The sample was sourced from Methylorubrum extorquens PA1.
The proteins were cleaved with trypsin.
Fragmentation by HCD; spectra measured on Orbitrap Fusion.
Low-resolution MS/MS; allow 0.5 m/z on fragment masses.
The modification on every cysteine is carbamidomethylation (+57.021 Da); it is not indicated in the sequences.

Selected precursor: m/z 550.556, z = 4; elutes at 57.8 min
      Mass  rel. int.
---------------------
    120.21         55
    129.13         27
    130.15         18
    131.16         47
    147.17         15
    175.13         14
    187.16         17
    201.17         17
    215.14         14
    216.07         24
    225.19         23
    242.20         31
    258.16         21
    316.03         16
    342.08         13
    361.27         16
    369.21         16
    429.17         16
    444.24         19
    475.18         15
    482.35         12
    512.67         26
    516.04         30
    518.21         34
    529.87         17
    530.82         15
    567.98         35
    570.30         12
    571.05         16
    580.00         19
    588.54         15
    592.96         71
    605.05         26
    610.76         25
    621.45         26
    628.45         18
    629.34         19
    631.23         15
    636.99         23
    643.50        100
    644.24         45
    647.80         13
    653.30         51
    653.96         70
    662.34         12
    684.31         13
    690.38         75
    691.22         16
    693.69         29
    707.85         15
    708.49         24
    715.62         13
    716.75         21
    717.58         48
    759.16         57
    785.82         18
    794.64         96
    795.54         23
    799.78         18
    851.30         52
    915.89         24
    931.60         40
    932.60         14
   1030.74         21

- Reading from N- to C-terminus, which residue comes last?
  Residue: lysine (K).

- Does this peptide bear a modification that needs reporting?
  None.

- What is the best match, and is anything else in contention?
  LQGAEIAMINKVPMRADTLK
How sure: 0.99
Runners-up: none

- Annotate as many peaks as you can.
  129.13 y1-H2O
147.17 y1
225.19 b2-NH3
242.20 b2 or y2-H2O
361.27 y3
516.04 y9++
567.98 y15+++
580.00 y10++
636.99 y11++
693.69 y12++
759.16 y13++
794.64 y14++
851.30 y15++
915.89 y16++
931.60 y8
932.60 y8 M+1
1030.74 y9

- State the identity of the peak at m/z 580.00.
  The peak at m/z 580.00 is the ion y10++, which here means the last 10 residues (KVPMRADTLK), charge 2+.